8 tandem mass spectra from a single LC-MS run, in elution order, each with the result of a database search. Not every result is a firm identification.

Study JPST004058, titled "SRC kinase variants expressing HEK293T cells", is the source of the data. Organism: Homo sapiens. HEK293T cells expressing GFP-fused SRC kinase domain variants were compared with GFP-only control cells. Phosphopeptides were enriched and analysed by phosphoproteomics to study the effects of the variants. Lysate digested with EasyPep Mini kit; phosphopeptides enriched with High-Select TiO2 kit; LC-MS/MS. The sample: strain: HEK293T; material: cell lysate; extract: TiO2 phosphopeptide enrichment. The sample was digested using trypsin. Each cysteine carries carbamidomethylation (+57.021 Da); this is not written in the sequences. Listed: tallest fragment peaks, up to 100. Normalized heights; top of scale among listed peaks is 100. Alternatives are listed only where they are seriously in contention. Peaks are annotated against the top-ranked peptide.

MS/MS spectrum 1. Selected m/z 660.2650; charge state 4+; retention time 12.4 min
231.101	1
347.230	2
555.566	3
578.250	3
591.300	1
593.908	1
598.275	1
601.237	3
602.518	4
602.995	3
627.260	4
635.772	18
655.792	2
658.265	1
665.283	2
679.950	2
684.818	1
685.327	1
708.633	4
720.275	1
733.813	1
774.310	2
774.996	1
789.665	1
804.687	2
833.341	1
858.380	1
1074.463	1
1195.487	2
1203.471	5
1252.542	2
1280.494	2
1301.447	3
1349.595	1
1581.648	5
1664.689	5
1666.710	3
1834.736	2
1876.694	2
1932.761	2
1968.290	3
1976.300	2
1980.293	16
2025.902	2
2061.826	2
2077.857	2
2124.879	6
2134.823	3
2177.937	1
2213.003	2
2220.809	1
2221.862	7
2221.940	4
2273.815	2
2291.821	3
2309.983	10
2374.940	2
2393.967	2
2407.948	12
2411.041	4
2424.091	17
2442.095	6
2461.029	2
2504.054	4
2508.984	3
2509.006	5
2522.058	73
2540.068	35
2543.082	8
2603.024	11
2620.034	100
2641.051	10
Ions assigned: {"y3 +VTK": 347.230, "y5 +ED": 591.300, "y11++": 665.283, "y12++ +H": 733.813, "y13 +D": 1581.648, "y20": 2407.948, "y21 +T": 2509.006, "b2 +ET": 231.101, "b19": 2291.821, "y12-H3PO4++": 684.818, "y14-H2O": 1664.689, "y14-NH3++": 833.341, "y18-NH3": 2124.879, "y20-H3PO4": 2309.983, "y20-H2O++": 1195.487, "y21-H3PO4": 2411.041, "b8-H3PO4": 858.380, "b10-H3PO4": 1074.463, "b19-H2O": 2273.815, "b21-H3PO4": 2393.967, "precursor-H3PO4++++": 635.772}
Peptide matches: {"ETS[Phospho]VSKEDTDHEEKAS[Phospho]NEDVTK": "tentative", "ETSVS[Phospho]KEDTDHEEKAS[Phospho]NEDVTK": "doubtful", "ETSVSKEDT[Phospho]DHEEKAS[Phospho]NEDVTK": "doubtful"}
These differ only in where the modification sits.

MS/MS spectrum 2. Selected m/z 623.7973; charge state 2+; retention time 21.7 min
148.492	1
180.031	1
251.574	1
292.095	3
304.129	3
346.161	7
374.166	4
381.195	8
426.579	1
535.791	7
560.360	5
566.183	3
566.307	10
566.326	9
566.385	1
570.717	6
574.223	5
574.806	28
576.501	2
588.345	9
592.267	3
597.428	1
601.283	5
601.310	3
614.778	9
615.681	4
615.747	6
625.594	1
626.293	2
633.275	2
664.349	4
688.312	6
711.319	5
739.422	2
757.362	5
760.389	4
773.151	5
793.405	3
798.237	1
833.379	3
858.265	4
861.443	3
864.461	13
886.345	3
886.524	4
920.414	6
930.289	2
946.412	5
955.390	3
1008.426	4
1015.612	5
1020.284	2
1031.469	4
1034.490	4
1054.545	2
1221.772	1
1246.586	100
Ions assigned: {"y5": 588.345, "y7 +FE": 864.461, "y8 +S[Phospho]": 1031.469, "b8-H2O": 955.390, "precursor-H3PO4++": 574.806, "precursor-H2O++": 614.778, "precursor": 1246.586}
Peptide matches: {"KSS[Phospho]FENTVVR": "tentative", "KS[Phospho]SFENTVVR": "doubtful"}
These differ only in where the modification sits.

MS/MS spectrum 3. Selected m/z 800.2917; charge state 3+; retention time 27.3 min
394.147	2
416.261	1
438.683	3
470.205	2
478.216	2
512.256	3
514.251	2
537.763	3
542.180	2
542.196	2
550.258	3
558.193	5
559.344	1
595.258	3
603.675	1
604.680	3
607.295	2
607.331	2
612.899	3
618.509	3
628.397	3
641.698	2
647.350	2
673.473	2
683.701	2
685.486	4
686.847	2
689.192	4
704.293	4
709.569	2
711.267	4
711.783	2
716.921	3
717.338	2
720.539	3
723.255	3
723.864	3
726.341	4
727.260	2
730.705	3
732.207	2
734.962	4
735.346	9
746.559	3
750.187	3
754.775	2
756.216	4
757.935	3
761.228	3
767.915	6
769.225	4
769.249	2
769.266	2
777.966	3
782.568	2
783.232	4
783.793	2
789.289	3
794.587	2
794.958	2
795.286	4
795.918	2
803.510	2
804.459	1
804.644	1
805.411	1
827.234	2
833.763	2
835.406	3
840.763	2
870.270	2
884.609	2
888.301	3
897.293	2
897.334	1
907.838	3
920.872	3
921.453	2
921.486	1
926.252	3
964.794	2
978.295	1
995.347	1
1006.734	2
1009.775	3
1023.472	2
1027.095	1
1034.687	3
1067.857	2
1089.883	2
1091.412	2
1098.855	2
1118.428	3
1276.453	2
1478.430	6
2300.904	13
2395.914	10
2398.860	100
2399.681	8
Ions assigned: {"y5": 607.295, "y6 +Q": 735.346, "y8 +SV": 921.453, "y19++": 1089.883, "b12++": 689.192, "b13 +T": 1478.430, "b14++ +S": 783.232, "y6-H2O": 717.338, "y17-NH3++": 995.347, "b9-H3PO4": 978.295, "b13-H2O++": 730.705, "b19-NH3++": 1067.857, "precursor": 2398.860}
Peptide matches: {"YGGDS[Phospho]DHPS[Phospho]DGETSVQPMMTK": "leaning", "Y[Phospho]GGDSDHPS[Phospho]DGETSVQPMMTK": "doubtful"}
These differ only in where the modification sits.

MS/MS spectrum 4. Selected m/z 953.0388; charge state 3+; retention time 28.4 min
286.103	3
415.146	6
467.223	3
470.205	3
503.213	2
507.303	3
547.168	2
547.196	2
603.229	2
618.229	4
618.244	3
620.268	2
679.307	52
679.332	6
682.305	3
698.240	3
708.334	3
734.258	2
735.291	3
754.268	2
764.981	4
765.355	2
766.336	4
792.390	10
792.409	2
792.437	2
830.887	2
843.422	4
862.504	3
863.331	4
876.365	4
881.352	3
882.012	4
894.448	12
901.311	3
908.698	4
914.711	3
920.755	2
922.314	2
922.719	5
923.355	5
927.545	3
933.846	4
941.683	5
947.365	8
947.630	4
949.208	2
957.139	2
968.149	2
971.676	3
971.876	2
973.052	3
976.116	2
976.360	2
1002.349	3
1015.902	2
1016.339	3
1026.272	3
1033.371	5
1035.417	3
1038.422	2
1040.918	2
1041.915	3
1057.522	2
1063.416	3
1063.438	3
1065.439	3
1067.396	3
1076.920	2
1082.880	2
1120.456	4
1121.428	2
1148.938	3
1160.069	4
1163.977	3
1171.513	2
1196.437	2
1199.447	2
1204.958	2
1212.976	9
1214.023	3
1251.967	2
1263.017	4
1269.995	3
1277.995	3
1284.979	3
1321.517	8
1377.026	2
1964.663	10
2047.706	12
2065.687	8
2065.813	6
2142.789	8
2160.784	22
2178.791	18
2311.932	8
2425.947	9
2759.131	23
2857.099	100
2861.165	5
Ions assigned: {"y3 +EYR": 467.223, "y5 +PD": 679.307, "y6 +I": 792.390, "y9 +DYT": 1171.513, "y18++": 1120.456, "y20++ +NA": 1212.976, "b5": 547.196, "b6 +A": 618.229, "b16++": 901.311, "b17 +Y": 1964.663, "b18 +T": 2065.687, "b18++": 1033.371, "b19 +I": 2178.791, "y20-H3PO4++": 1163.977, "b3-H2O": 286.103, "b4-H2O": 415.146, "b17-H3PO4++": 933.846, "b18-H2O": 2047.706, "b19-H2O": 2160.784, "b19-H3PO4++": 1040.918, "b22-NH3++": 1251.967, "precursor-NH3+++": 947.365, "precursor": 2857.099}
Peptide matches: {"DTSENADGQS[Phospho]DENKDDYTIPDEYR": "leaning", "DTSENADGQSDENKDDY[Phospho]TIPDEYR": "doubtful"}
These differ only in where the modification sits.

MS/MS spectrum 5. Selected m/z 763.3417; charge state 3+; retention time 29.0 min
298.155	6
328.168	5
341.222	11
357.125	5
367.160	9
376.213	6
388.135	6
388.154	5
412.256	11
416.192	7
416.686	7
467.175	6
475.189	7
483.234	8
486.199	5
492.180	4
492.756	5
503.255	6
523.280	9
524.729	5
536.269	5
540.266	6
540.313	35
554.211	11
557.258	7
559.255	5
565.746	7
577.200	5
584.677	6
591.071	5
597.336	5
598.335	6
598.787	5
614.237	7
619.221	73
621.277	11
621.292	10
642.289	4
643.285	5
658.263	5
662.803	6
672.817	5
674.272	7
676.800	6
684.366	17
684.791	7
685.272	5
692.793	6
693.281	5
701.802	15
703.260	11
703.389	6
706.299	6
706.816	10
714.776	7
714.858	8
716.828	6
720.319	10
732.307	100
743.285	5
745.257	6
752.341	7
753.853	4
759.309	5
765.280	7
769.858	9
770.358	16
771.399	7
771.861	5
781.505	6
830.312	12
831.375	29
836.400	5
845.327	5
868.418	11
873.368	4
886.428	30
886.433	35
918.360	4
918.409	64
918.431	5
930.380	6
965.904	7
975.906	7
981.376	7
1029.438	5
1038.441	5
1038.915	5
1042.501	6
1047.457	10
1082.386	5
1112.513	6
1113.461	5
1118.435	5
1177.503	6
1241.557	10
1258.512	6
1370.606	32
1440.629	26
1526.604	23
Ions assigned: {"y4": 619.221, "y5 +L": 732.307, "y6 +V": 831.375, "y6++": 416.192, "y7 +S": 918.409, "y8 +E": 1047.457, "y11++ +PEE": 701.802, "y12++ +D": 759.309, "y18++": 1038.441, "b3 +VLQ": 341.222, "b4 +A": 412.256, "b5 +Q": 540.313, "b6 +G": 597.336, "b7 +S": 684.366, "b8 +S": 771.399, "b9 +D": 886.428, "b11 +PE": 1112.513, "b12 +E": 1241.557, "b13 +E": 1370.606, "y8-H2O": 1029.438, "y11-H2O++": 692.793, "y11-NH3++": 693.281, "y16-NH3++": 930.380, "y17-NH3++": 965.904, "b5-NH3": 523.280, "b9-H2O": 868.418, "b14-NH3": 1440.629, "internal EEE": 388.135}
Peptide matches: {"VLQAQGSSDPEEESVLY[Phospho]SNR": "confident"}

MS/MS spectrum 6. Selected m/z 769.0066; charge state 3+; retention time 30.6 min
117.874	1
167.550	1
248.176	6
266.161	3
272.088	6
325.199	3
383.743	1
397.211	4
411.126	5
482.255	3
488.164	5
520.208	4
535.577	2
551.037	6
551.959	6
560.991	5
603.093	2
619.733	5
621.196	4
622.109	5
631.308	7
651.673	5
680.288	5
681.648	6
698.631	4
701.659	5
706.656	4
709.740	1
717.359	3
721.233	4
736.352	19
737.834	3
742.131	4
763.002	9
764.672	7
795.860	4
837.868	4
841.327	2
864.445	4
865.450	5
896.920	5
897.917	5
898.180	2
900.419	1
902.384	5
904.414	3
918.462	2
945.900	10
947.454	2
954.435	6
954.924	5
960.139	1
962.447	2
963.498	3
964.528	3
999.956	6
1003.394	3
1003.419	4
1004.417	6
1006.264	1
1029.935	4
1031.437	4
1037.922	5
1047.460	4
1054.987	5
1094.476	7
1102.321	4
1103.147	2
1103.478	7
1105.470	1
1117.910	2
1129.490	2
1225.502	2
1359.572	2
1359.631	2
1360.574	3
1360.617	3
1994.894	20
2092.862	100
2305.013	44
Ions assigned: {"y7": 864.445, "y8 +V": 963.498, "y8++": 482.255, "y12": 1359.572, "y12++": 680.288, "y15++ +SDI": 837.868, "y16++ +E": 902.384, "y17++ +S": 945.900, "y18++ +D": 1003.419, "y19 +S": 2092.862, "y20++ +I": 1103.478, "y12-H3PO4++": 631.308, "y17-H3PO4++": 896.920, "y18-H3PO4++": 954.435, "y19-H3PO4": 1994.894, "y19-H2O++": 1037.922, "y20-H2O++": 1094.476, "b4-H2O": 397.211, "b12-H3PO4": 1129.490, "precursor-H3PO4+++": 736.352, "precursor-H2O+++": 763.002, "precursor": 2305.013}
Peptide matches: {"VISDSESDIGGS[Phospho]DVEFKPDTK": "confident"}

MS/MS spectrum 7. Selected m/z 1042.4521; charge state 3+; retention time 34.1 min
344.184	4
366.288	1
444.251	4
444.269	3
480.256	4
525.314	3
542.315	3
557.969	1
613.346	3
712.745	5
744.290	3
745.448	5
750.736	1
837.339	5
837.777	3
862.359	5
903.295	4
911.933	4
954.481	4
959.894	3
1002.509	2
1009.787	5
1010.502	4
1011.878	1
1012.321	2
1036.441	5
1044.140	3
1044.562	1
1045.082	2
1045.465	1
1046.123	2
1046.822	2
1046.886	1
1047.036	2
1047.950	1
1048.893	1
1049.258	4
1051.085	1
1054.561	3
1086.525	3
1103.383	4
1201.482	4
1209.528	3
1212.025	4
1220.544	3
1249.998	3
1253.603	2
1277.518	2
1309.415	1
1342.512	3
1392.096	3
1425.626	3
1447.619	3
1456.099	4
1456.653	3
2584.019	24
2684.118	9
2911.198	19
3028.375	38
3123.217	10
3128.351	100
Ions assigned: {"y14++": 837.339, "y17++ +TGS": 959.894, "y23": 2584.019, "y26 +EVV": 2911.198, "y26++": 1456.099, "b3 +TLE": 344.184, "b5 +VV": 542.315, "y10-H3PO4": 1209.528, "b10-H3PO4": 1010.502, "precursor-H3PO4+++": 1009.787, "precursor-H2O+++": 1036.441}
Peptide matches: {"TLEVVS[Phospho]PSQSVTGSAGHTPYYQS[Phospho]PTDEK": "tentative", "TLEVVSPSQS[Phospho]VTGSAGHTPYYQS[Phospho]PTDEK": "doubtful", "TLEVVSPS[Phospho]QSVTGSAGHTPYYQS[Phospho]PTDEK": "doubtful"}
These differ only in where the modification sits.

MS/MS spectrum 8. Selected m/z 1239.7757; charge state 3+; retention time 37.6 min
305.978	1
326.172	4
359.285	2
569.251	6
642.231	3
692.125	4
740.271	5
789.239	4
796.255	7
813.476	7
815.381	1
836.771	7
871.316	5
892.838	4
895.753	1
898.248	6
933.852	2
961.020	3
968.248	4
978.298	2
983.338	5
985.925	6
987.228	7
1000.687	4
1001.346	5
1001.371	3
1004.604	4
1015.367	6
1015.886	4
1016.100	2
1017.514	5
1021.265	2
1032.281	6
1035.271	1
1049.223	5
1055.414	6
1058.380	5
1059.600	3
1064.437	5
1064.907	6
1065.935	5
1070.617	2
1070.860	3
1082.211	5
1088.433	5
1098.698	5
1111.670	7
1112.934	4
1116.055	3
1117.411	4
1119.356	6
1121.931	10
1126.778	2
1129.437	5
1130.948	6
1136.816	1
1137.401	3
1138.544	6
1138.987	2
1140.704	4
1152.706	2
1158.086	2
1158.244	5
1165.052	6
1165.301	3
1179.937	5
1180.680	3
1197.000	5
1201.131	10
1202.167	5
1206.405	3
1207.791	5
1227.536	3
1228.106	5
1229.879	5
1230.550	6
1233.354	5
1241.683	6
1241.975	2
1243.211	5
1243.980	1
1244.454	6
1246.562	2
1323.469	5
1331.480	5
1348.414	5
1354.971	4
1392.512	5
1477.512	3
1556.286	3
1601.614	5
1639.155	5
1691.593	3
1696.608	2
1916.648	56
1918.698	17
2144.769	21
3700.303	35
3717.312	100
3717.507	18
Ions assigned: {"y11": 1348.414, "y14++ +DGA": 796.255, "y17 +PEV": 1916.648, "y18++ +L": 1015.367, "y19 +D": 2144.769, "y21++ +DV": 1179.937, "y22++ +E": 1244.454, "b6": 740.271, "b8 +NM[Oxidation]": 1001.346, "b9 +G": 1058.380, "y15-H2O++": 836.771, "y21-H3PO4++": 1130.948, "b8-H2O": 983.338, "precursor": 3717.312, "internal DLP": 326.172}
Peptide matches: {"FSEMMNNM[Oxidation]GGDEDVDLPEVDGADDDSQDS[Phospho]DDEK": "tentative", "FSEMM[Oxidation]NNMGGDEDVDLPEVDGADDDS[Phospho]QDSDDEK": "doubtful", "FSEM[Oxidation]MNNMGGDEDVDLPEVDGADDDS[Phospho]QDSDDEK": "doubtful", "FSEMMNNM[Oxidation]GGDEDVDLPEVDGADDDS[Phospho]QDSDDEK": "doubtful"}
These differ only in where the modification sits.